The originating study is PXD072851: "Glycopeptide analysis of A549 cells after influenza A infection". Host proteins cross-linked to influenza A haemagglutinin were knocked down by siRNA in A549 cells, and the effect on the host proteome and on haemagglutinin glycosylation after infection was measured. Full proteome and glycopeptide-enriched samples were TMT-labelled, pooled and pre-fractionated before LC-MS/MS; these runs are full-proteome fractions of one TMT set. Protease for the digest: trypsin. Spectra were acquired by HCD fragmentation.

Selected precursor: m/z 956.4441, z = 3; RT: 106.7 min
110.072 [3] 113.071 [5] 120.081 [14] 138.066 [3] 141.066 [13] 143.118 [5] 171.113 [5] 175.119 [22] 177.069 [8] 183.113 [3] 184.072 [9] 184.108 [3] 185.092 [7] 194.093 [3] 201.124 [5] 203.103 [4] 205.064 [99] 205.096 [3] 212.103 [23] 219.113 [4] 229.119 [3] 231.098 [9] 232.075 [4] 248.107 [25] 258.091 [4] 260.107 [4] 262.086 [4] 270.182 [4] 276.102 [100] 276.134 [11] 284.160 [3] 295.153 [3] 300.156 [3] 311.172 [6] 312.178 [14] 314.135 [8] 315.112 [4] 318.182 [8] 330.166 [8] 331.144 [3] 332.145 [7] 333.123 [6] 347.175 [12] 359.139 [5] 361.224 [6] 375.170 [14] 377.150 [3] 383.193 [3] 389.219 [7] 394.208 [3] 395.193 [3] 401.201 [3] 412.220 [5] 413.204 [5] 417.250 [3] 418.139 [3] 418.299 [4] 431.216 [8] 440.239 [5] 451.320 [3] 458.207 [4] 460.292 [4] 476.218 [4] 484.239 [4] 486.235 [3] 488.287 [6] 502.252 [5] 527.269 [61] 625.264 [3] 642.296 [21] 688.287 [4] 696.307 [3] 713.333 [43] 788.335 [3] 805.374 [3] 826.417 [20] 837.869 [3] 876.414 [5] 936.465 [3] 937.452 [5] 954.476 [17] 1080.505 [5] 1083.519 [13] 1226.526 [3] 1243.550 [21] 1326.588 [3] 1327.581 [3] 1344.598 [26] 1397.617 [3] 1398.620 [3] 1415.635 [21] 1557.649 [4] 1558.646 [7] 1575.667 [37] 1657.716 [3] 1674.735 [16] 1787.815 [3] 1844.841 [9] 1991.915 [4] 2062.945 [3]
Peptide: M[Oxidation]GAVTTEVAFGLVC[Carbamidomethyl]ATC[Carbamidomethyl]EQIADSQHR
Match confidence: very strong
Modifications: oxidation on M1, carbamidomethylation on C14 and carbamidomethylation on C17
Molecular formula: C118H191N35O42S3
Calculated mass: 2866.3048 Da
Cleavages seen: 22 of 25
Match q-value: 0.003
Protein: Matrix protein 1 (M1, A0A2S1M2Z0)
Taxon: Influenza A
Neutral mass: 2866.310 Da
Order not shown by the fragments: M1-G2, T6-V8
Peak labels: 175.119 is y1, 312.178 is y2, 440.239 is y3, 527.269 is y4, 642.296 is y5, 713.333 is y6, 826.417 is y7, 954.476 is y8, 1083.519 is y9, 1243.550 is y10, 1344.598 is y11, 1415.635 is y12, 1575.667 is y13, 788.335 is y13^2, 1674.735 is y14, 837.869 is y14^2, 1787.815 is y15, 1844.841 is y16, 1991.915 is y17, 2062.945 is y18, 205.064 is b2, 276.102 is b3, 375.170 is b4, 476.218 is b5, 805.374 is b8, 876.414 is b9, 1080.505 is b11, 295.153 is y2-17, 625.264 is y5-17, 696.307 is y6-17, 936.465 is y8-18, 937.452 is y8-17, 1226.526 is y10-17, 1326.588 is y11-18, 1327.581 is y11-17, 1397.617 is y12-18, 1398.620 is y12-17, 1557.649 is y13-18, 1558.646 is y13-17, 1657.716 is y14-17, 141.066 is b2-64, 212.103 is b3-64, 258.091 is b3-18, 311.172 is b4-64, 412.220 is b5-64, 458.207 is b5-18, 177.069 is a2, 248.107 is a3, 347.175 is a4, 143.118 is int AV-28, 171.113 is int AV, 183.113 is int VT-18, 185.092 is int TT-18, 201.124 is int VT, 203.103 is int TT, 205.096 is int FG, 219.113 is int AF, 229.119 is int EV, 231.098 is int TE, 232.075 is int C[Carbamidomethyl]A, 260.107 is int VC[Carbamidomethyl], 262.086 is int TC[Carbamidomethyl], 270.182 is int GLV, 276.134 is int AFG, 300.156 is int EVA, 314.135 is int TTE-18, 315.112 is int C[Carbamidomethyl]AT-18, 318.182 is int VAF, 330.166 is int TEV, 331.144 is int VC[Carbamidomethyl]A, 332.145 is int TTE, 333.123 is int C[Carbamidomethyl]AT, 389.219 is int AFGL, 401.201 is int TEVA, 417.250 is int FGLV, 418.139 is int C[Carbamidomethyl]EQ, 431.216 is int VTTE, 110.072 is imm. H, 120.081 is imm. F